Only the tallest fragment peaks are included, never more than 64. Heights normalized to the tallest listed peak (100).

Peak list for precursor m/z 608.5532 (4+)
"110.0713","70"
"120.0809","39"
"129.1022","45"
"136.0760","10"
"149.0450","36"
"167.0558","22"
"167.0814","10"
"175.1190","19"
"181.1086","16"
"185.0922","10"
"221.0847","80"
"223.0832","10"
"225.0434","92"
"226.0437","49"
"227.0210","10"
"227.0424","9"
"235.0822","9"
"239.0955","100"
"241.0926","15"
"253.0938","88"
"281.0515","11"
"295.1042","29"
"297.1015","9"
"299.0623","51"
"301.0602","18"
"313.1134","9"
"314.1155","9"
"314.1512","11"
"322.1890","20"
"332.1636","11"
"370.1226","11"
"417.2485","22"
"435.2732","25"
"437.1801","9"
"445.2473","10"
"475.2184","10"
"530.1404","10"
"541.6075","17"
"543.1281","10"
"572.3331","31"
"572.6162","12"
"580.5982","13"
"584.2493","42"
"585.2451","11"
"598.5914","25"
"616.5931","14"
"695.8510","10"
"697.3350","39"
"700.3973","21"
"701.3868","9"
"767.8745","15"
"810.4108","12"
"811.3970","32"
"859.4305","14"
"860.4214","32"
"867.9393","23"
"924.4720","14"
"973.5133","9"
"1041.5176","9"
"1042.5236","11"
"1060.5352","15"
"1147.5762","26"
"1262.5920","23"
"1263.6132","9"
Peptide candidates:
* HDPSFLLSGSKDSSLC[+57.0215]QHLFR: 99%
Mods: carbamidomethylation on C16 | Monoisotopic mass: 2430.1750 Da | Precursor mass error: +3.6 ppm | Explained intensity: 47% | Bonds covered: 17 of 20 | Specificity: one end was not made by the enzyme | Stretches of unproven order: H1-D2, P3-S4, G9-S10
Peak assignments:
y1 175.1190
y2 322.1890
y3 435.2732
y4 572.3331
y5 700.3973
y6 860.4214
y7 973.5133
y8 1060.5352
y9 1147.5762
y10 1262.5920
y11 2+ 695.8510
y13 2+ 767.8745
y14 2+ 811.3970
y15 2+ 867.9393
y16 2+ 924.4720
b2 253.0938
b4 437.1801
b5 584.2493
b6 697.3350
b7 810.4108
b10 1041.5176
y8-H2O 1042.5236
y15-NH3 2+ 859.4305
b2-H2O 235.0822
int(PS-H2O) 167.0814
int(PS) 185.0922
int(PSF-H2O) 314.1512
int(PSF) 332.1636
int(PSFL) 445.2473
imm(H) 110.0713
imm(F) 120.0809

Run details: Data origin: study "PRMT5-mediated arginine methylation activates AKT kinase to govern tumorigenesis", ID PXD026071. Sampled organism(s): Homo sapiens. Conditions of this sample: strain: HEK293T; material: cells; genotype: HA-AKT1 overexpression; time: 48 h post transfection; extract: HA immunoprecipitation, AKT1 gel band. Digestion enzyme: trypsin. Fragmentation was carried out by HCD, with Orbitrap Fusion Lumos as the instrument.